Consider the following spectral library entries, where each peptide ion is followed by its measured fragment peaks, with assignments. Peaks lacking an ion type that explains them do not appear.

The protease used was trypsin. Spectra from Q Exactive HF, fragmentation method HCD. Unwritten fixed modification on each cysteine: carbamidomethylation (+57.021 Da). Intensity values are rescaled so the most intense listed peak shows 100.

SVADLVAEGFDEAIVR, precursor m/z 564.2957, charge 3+
[120.082,100] [imm F] | [159.113,66] [a2] | [175.119,30] [y1] | [187.107,14] [b2] | [229.119,20] [int DL] | [274.187,23] [y2] |
[387.272,20] [y3] | [458.309,69] [y4] | [587.350,58] [y5] | [702.380,100] [y6] | [906.466,83] [y8]
ID confidence: almost certain, 99%

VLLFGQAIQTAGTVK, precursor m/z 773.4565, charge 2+
[120.081,27] [imm F] | [129.102,24] [y1-H2O] | [130.087,6] [y1-NH3] | [147.113,11] [y1] | [185.165,63] [a2] | [186.087,7] [int GQ] |
[199.180,7] [int LL-CO] | [201.124,8] [int TV] | [213.160,100] [b2] | [227.176,7] [int LL] | [233.164,20] [int LF-CO] | [257.124,8] [int GQA] |
[261.160,10] [int LF] | [326.243,25] [b3] | [333.155,11] [int FGQ] | [404.193,7] [int FGQA] | [404.250,11] [y4] | [475.287,15] [y5] |
[576.335,18] [y6] | [687.373,11] [y7-NH3] | [704.392,25] [y7] | [817.478,29] [y8] | [888.513,29] [y9] | [999.537,5] [y10-NH3] |
[1016.571,11] [y10] | [1056.572,9] [y11-NH3] | [1073.595,49] [y11] | [1203.628,6] [y12-NH3] | [1220.665,36] [y12] | [1333.752,10] [y13]
ID confidence: almost certain, 99%

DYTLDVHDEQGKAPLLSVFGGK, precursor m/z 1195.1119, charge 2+
[211.144,13] [int PL] | [261.156,48] [y3] | [330.165,14] [int TLD] | [380.144,15] [b3] | [408.223,91] [y4] | [507.291,28] [y5] |
[594.325,64] [y6] | [608.259,29] [b5] | [707.419,16] [y7] | [841.948,52] [y16++] | [844.384,49] [b7] | [891.467,52] [y17++] |
[917.544,100] [y9] | [959.411,40] [b8] | [988.583,47] [y10] | [1088.460,28] [b9] | [1137.592,14] [y21++] | [1138.093,34] [y21++ M+1] |
[1173.689,13] [y12] | [1186.102,14] [p-H2O++] | [1186.582,51] [p-NH3++] | [1216.516,33] [b10] | [1273.546,13] [b11] | [1401.646,13] [b12] |
[1430.804,29] [y14] | [1431.807,30] [y14 M+1] | [1454.657,17] [b13-H2O] | [1455.661,33] [b13-NH3] | [1545.813,30] [y15]
ID confidence: almost certain, 99%

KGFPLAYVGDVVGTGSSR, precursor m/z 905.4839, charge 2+
[136.076,19] [imm Y] | [175.119,20] [y1] | [183.149,23] [int PL-CO] | [211.144,19] [int PL] | [282.181,30] [int PLA] | [315.180,21] [b3-H2O] |
[333.193,54] [b3] | [445.244,17] [int PLAY] | [543.331,18] [b5] | [564.271,34] [y6] | [586.373,7] [a6] | [614.365,28] [b6] |
[663.335,25] [y7] | [739.384,8] [y15++] | [762.413,67] [y8] | [777.426,20] [b7] | [876.496,25] [b8] | [877.450,24] [y9] |
[934.459,96] [y10] | [1033.531,83] [y11] | [1196.585,92] [y12] | [1267.630,75] [y13] | [1380.716,15] [y14] | [1381.716,20] [y14 M+1] |
[1477.765,100] [y15] | [1681.874,9] [y17] | [1682.872,14] [y17 M+1]
ID confidence: almost certain, 99%